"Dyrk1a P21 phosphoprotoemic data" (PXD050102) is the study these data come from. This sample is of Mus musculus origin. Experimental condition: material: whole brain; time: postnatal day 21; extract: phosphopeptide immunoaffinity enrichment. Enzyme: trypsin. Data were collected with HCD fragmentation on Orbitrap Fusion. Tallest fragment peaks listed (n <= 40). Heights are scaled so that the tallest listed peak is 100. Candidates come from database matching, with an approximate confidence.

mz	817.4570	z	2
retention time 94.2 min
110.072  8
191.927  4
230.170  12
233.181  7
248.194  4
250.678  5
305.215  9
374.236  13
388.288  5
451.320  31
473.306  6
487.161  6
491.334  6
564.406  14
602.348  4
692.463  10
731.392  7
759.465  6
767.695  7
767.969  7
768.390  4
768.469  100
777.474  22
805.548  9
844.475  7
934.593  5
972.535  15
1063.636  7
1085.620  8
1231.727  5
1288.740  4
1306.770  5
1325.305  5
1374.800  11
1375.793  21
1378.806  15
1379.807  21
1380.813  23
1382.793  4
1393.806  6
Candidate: [+304.2071]-S[+79.9663]VEELQLK[+304.2071], secure
PTMs: a TMTpro tag on the N-terminus, phosphorylation on S1 and a TMTpro tag on K8
Elemental formula: C57[13C]14H123N12[15N]4O24P
Calculated mass: 1632.8985 Da
Precursor error: +0.6 ppm
Intensity explained: 49%
Cleavages seen: 6 of 7
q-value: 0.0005
Protein: CAP-Gly domain-containing linker protein 1 (Clip1, Q922J3)
Precursor neutral mass: 1632.899 Da
Annotation:
110.072  8 "unassigned"
191.927  4 "unassigned"
230.170  12 "unassigned"
233.181  7 "unassigned"
248.194  4 "unassigned"
250.678  5 "unassigned"
305.215  9 "cleaved tag"
374.236  13 "unassigned"
388.288  5 "unassigned"
451.320  31 "y1+"
473.306  6 "b2-H3PO4+"
487.161  6 "unassigned"
491.334  6 "unassigned"
564.406  14 "y2+"
602.348  4 "b3-H3PO4+"
692.463  10 "y3+"
731.392  7 "b4-H3PO4+"
759.465  6 "unassigned"
767.695  7 "unassigned"
767.969  7 "unassigned"
768.390  4 "unassigned"
768.469  100 "parent-H3PO4++"
777.474  22 "unassigned"
805.548  9 "y4+"
844.475  7 "b5-H3PO4+"
934.593  5 "y5+"
972.535  15 "b6-H3PO4+"
1063.636  7 "y6+"
1085.620  8 "b7-H3PO4+"
1231.727  5 "unassigned"
1288.740  4 "unassigned"
1306.770  5 "unassigned"
1325.305  5 "unassigned"
1374.800  11 "unassigned"
1375.793  21 "unassigned"
1378.806  15 "unassigned"
1379.807  21 "unassigned"
1380.813  23 "unassigned"
1382.793  4 "unassigned"
1393.806  6 "unassigned"